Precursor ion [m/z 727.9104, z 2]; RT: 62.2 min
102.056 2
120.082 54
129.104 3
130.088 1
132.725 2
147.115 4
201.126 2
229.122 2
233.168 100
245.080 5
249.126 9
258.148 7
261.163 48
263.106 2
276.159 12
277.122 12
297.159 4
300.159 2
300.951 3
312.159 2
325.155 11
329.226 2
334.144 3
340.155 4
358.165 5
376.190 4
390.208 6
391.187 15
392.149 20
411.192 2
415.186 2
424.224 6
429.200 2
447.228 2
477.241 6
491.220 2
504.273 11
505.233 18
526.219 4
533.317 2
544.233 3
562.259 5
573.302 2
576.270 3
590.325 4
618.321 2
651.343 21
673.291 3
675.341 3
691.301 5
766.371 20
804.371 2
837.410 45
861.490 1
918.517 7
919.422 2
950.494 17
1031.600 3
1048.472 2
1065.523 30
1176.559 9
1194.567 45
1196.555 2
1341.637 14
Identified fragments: 147.12 y1 +K, 533.32 y4 +WLS, 861.49 y8, 918.52 y9 +G, 1031.60 y10 +I, 325.16 b4, 424.22 b5 +V, 129.10 y1-H2O, 130.09 y1-NH3, 329.23 y3-H2O, 297.16 a4
Plausible peptides: {"AN(-17.03)GVVIGGASIWLSK": "35%", "other": "65%"}

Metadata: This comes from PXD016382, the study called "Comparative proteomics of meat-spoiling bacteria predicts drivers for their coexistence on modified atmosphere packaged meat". Recorded for this sample: material: bacterial cells; medium: meat simulation medium; time: exponential growth phase. The digesting enzyme was trypsin. The fragmentation method was HCD, and the measurements were made on Q Exactive HF-X.